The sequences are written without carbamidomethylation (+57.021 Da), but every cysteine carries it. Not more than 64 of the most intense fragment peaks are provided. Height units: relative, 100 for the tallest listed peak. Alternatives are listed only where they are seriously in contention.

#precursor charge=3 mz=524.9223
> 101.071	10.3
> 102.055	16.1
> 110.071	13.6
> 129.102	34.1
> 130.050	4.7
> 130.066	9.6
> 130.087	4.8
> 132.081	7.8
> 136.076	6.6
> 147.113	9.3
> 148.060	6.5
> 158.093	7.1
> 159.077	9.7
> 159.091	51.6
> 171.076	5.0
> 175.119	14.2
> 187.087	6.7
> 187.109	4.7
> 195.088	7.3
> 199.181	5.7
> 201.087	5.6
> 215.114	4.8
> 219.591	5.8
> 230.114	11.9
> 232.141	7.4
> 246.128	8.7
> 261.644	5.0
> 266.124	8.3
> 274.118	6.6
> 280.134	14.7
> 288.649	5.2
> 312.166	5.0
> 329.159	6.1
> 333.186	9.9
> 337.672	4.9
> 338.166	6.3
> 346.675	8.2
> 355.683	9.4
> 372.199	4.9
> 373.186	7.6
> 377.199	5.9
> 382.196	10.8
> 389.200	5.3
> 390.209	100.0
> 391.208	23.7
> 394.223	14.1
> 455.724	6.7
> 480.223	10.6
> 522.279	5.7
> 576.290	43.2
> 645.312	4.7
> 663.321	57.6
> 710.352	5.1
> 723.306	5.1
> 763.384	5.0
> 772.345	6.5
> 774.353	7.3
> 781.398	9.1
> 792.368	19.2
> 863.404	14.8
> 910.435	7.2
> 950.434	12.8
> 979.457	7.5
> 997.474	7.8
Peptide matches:
* KAGHQTSAESWGTGR (prob. 99%)
PTMs: none | Formula: C65H101N23O23 | Mass error: +0.6 ppm | Neutral mass: 1571.745 Da
Matched peaks: 390.209 y4; 663.321 y6; 159.091 immonium W; 576.290 y5; 391.208 b8²⁺; 792.368 y7; 102.055 immonium E; 863.404 y8; 280.134 y5-NH3²⁺; 175.119 y1; 394.223 b4; 110.071 immonium H; 950.434 y9; 230.114 internal QT; 382.196 b8-H2O²⁺; 101.071 immonium Q; 333.186 y3; 159.077 internal SA; 355.683 b7²⁺; 781.398 b8; 266.124 internal HQ; 346.675 b7-H2O²⁺; 997.474 b10; 373.186 y4-NH3; 979.457 b10-H2O; 232.141 y2; 195.088 internal GH; 774.353 y7-H2O; 910.435 b9; 158.093 y1-NH3; 455.724 b9²⁺; 274.118 internal SW; 377.199 b4-NH3; 522.279 b5; 201.087 internal AE; 288.649 y5²⁺; 710.352 b7; 312.166 b6²⁺; 261.644 b5²⁺; 763.384 b8-H2O; 372.199 y4-H2O; 215.114 y2-NH3; 645.312 y6-H2O

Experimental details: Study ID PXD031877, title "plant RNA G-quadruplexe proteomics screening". The material is from Arabidopsis thaliana. Sample details: material: 7-day-old seedling lysate. Digestion was done with trypsin. The experiment used Q Exactive HF-X as its mass spectrometer.